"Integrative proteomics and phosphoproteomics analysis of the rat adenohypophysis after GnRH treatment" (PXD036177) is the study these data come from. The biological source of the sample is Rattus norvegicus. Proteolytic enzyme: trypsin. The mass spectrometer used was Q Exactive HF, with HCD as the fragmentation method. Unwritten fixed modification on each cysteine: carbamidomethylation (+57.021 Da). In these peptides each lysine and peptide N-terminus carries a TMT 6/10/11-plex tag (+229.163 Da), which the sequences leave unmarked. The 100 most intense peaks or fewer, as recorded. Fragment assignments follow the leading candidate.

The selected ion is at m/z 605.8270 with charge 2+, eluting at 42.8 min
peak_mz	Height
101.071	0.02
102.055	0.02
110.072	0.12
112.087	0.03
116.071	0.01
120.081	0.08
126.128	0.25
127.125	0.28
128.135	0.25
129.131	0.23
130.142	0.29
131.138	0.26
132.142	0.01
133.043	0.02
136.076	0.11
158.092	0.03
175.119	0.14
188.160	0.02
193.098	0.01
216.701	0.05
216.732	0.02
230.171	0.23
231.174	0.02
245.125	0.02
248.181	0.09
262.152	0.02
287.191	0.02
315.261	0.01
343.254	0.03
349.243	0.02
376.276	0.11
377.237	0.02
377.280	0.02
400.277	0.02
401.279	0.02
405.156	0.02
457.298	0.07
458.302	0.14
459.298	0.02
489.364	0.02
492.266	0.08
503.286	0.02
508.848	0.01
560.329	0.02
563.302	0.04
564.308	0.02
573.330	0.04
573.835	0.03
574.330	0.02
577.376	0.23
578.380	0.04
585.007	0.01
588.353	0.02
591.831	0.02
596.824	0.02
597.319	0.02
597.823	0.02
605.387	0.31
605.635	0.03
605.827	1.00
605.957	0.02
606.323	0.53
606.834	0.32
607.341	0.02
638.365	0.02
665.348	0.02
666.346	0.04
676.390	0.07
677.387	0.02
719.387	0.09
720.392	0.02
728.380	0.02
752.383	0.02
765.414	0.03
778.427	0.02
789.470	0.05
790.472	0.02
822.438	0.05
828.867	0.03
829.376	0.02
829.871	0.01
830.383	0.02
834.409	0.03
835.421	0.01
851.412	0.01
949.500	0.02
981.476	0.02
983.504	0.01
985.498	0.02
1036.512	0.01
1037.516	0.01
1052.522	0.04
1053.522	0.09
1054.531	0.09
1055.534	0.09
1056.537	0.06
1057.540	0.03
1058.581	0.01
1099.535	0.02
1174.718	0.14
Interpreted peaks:
175.119: y1 +R
262.152: y2 +S
719.387: y6
834.409: y7 +N(+0.98)
377.237: b1 +F
492.266: b2 +N(+0.98)
563.302: b3 +A
676.390: b4 +I
789.470: b5 +L
949.500: b6 +C
158.092: y1-NH3
245.125: y2-NH3
405.156: y3-NH3
349.243: a1
596.824: parent-H2O²⁺
605.827: parent²⁺
112.087: R-NH3 immonium
120.081: F immonium
133.043: C(cam) immonium
230.171: intact tag
126.128: tag reporter
127.125: tag reporter
128.135: tag reporter
129.131: tag reporter
130.142: tag reporter
131.138: tag reporter
132.142: tag reporter M+1
231.174: intact tag M+1
564.308: b3 M+1
720.392: y6 M+1
790.472: b5 M+1
Likeliest peptide: FN(+0.98)AILCSR
Conf.: high, 99%
Modifications: deamidation on N2
Chemical formula: C50[13C]4H88N13[15N]O15S
Precursor mass error: +1.3 ppm
Bond coverage: 7 of 7
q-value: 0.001
Neutral mass: 1209.639 Da
Stretches of unproven order: none